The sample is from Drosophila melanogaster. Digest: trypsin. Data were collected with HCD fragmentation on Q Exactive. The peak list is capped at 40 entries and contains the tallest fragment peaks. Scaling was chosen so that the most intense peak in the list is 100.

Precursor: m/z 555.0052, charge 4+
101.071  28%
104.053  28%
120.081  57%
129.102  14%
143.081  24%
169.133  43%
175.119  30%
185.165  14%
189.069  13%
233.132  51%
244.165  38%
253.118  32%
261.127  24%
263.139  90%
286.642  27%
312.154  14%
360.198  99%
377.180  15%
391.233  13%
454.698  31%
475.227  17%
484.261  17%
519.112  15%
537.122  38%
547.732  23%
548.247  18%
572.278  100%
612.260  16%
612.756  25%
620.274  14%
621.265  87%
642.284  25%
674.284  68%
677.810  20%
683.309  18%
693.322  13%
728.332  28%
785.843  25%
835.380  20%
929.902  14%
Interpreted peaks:
imm Q: 101.07
imm M: 104.05
imm F: 120.08
y1: 175.12
internal GM: 189.07
a2: 233.13
b2: 261.13
y5²⁺: 286.64
b3: 360.20
y4: 475.23
b5-CH4SO: 484.26
y10²⁺: 547.73
y5: 572.28
y11-H2O²⁺: 612.26
y11-NH3²⁺: 612.76
y11²⁺: 621.27
y12²⁺: 677.81
y6-NH3: 683.31
y13²⁺: 728.33
y14²⁺: 785.84
y15²⁺: 835.38
Ranked matches:
1. M[+15.9949]LVGMVDTIFADVAQPDQGR, carrying a calcium ion in place of two protons (+37.947 Da) at an undetermined site: 0.85
Source protein: rRNA 2'-O-methyltransferase fibrillarin (Fib, Q9W1V3) | Location: 250-269 | Taxon: Drosophila melanogaster | Observed mass: 2215.992 Da